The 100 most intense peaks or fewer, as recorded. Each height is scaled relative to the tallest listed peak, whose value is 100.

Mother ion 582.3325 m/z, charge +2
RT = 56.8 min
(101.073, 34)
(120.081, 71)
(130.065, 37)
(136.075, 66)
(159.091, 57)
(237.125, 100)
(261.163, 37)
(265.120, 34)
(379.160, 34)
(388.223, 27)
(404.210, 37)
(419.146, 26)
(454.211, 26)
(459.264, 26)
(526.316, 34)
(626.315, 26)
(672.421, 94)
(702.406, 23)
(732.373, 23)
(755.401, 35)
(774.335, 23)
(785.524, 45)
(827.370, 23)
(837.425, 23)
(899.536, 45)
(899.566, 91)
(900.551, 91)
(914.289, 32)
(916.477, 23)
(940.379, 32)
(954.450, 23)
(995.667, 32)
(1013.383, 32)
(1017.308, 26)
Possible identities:
* TYNIIVEALK - outside chance
Observed mass: 1162.650 Da
Peaks accounted for: 672.42 = y6+ | 785.52 = y7+ | 899.57 = y8+ | 265.12 = b2+ | 379.16 = b3+ | 237.13 = a2+ | 136.08 = imm Y

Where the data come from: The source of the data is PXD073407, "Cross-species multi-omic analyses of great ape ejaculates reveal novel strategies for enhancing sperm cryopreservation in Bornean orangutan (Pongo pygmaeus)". The study's record names Pan troglodytes and Pongo pygmaeus. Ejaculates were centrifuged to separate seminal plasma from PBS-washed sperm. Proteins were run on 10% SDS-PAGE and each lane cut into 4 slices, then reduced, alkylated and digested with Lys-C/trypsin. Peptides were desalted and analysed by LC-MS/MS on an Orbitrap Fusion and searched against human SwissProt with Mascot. Conditions of this sample: material: seminal plasma. The sample was digested using trypsin. Instrument | Orbitrap Fusion.